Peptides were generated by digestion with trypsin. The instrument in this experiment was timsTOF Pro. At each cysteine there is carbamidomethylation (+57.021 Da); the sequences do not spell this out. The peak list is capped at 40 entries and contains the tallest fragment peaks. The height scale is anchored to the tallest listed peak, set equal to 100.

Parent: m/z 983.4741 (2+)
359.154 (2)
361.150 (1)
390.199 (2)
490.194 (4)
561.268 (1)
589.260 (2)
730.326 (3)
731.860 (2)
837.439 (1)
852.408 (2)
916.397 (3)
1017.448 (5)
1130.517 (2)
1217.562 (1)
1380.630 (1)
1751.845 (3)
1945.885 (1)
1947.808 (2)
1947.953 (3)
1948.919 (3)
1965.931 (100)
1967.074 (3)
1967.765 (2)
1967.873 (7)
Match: VDKEQHVMFTVFDENK (confidence 90%)
PTMs: none | Monoisotopic mass: 1964.9302 Da | Precursor mass error: +1.7 ppm | Intensity explained: 70% | Cleavages seen: 4 of 15 | Measured neutral mass: 1964.934 Da | Order not fixed by the main ion series: V1-D2, K3-V7, M8-F9, T10-D13, E14-K16
Fragment ions:
390.199 → y3
852.408 → y7
1130.517 → y9
1751.845 → y14
1965.931 → precursor